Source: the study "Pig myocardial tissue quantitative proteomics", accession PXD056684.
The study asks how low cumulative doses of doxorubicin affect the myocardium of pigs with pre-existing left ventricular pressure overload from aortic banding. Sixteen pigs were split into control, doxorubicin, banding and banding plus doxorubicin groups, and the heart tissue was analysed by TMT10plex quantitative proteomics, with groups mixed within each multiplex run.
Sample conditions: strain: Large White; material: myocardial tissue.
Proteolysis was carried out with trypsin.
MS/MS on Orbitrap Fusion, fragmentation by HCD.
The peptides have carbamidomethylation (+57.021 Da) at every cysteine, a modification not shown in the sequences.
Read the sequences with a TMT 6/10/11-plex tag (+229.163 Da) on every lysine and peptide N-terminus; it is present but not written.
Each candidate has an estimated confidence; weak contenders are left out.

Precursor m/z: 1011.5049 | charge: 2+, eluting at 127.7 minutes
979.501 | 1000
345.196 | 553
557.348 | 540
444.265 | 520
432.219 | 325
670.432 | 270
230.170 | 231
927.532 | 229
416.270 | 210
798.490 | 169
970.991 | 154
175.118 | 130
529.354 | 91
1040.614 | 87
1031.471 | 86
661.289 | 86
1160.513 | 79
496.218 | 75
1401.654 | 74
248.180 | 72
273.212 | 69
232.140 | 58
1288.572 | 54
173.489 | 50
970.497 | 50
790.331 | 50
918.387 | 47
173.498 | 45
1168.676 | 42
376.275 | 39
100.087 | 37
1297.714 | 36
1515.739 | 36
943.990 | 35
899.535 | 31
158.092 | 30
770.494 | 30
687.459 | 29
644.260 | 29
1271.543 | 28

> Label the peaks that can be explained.
979.501 [parent-CH4SO++], 345.196 [b1+], 557.348 [b3+], 444.265 [b2+], 432.219 [y4-CH4SO+], 670.432 [b4+], 230.170 [tag ion], 927.532 [b6+], 416.270 [a2+], 798.490 [b5+], 175.118 [y1+], 529.354 [a3+], 1040.614 [b7+], 1031.471 [y9-CH4SO+], 661.289 [y6-CH4SO+], 1160.513 [y10-CH4SO+], 496.218 [y4+], 1401.654 [y12-CH4SO+], 1288.572 [y11-CH4SO+], 790.331 [y7-CH4SO+], 918.387 [y8-CH4SO+], 1168.676 [b8+], 1297.714 [b9+], 899.535 [a6+], 158.092 [y1-NH3+], 770.494 [a5+]

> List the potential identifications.
DVILQELQENDSSM(+15.99)R, 99%

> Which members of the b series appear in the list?
b1, b2, b3, b4, b5, b6, b7, b8 and b9.